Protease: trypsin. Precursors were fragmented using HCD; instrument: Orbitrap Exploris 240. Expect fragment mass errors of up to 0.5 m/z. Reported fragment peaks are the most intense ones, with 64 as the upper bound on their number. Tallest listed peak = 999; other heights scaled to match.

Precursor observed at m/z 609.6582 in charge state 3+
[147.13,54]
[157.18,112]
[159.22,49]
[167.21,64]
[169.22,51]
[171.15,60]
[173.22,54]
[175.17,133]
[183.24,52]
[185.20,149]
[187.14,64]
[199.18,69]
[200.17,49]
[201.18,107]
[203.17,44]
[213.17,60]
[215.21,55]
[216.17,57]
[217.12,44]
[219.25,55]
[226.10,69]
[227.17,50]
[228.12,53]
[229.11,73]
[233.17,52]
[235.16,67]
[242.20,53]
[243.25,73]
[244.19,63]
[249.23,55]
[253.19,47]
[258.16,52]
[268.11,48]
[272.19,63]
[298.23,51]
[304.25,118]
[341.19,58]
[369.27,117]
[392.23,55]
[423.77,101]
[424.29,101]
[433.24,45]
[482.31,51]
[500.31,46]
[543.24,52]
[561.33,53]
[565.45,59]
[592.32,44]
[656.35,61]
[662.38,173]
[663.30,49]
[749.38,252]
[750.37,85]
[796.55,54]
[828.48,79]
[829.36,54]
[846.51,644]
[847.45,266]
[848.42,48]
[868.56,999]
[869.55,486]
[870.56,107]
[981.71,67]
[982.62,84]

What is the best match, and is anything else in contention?
VLRPVTSDIPSTQEER
Estimated confidence: very strong

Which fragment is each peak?
y1 +R at 175.17 | y2 +E at 304.25 | y3 +E at 433.24 | y4 +Q at 561.33 | y5 +T at 662.38 | y6 +S at 749.38 | y7 +P at 846.51 | y7²⁺ at 423.77 | b2 +VL at 213.17 | b3 +R at 369.27 | b5 +PV at 565.45 | b8 +TSD at 868.56 | b9 +I at 981.71 | y1-H2O at 157.18 | y7-H2O at 828.48 | a2 or b3²⁺ at 185.20 | y5 isotope at 663.30 | y6 isotope at 750.37 | y7-H2O isotope at 829.36 | y7 isotope at 847.45 | b8 isotope at 869.55

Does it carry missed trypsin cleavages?
Zero missed sites.

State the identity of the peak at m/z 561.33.
At m/z 561.33: y4, corresponding to the last 4 residues (QEER), charge 1+.